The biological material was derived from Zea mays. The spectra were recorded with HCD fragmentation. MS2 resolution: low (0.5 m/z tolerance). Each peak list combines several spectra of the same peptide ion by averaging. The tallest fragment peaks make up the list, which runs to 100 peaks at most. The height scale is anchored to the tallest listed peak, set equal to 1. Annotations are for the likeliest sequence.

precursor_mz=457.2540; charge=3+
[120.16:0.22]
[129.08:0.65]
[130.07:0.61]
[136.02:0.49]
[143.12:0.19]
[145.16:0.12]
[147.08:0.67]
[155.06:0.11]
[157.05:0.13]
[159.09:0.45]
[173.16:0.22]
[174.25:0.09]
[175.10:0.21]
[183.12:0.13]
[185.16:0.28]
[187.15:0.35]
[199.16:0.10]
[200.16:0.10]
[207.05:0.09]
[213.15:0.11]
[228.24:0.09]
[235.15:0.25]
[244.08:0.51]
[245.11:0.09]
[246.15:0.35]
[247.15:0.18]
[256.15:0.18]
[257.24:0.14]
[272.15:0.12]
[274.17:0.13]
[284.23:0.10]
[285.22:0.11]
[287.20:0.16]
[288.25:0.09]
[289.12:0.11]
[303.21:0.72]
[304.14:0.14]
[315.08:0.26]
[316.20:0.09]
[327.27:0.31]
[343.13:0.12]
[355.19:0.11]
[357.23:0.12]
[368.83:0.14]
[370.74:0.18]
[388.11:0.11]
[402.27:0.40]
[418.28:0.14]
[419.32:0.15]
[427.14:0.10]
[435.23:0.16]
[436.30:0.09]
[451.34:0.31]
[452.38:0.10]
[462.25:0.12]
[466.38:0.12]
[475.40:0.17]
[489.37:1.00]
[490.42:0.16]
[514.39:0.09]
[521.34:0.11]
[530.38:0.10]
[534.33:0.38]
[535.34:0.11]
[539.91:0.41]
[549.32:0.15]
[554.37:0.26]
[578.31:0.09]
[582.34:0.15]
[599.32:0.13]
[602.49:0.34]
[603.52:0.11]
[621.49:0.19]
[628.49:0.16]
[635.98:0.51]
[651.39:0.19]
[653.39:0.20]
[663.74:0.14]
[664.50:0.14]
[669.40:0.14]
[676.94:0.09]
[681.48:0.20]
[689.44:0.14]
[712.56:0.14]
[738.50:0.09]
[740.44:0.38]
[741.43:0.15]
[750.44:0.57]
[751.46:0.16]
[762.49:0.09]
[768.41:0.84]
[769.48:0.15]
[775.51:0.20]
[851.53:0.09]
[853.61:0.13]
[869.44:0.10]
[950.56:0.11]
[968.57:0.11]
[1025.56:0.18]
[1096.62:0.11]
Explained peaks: 147.08 is y1 | 246.15 is y2 | 303.21 is y3 | 402.27 is y4 | 489.37 is y5 | 602.49 is y6 | 689.44 is y7 | 635.98 is y11^2 | 768.41 is b6 | 968.57 is b8 | 129.08 is y1-H2O | 228.24 is y2-H2O | 285.22 is y3-H2O | 235.15 is a2 | 653.39 is a5 | 534.33 is b4 or b9^2 | 451.34 is parent-H2O^3 | 120.16 is immonium F | 136.02 is immonium Y | 490.42 is y5 M+1 | 603.52 is y6 M+1 | 769.48 is b6 M+1
Suggested sequence: VYRDFSISVGVK
ID confidence: 0.99
PTMs: none
Share of listed intensity explained: 38%
Bond coverage: 8 of 11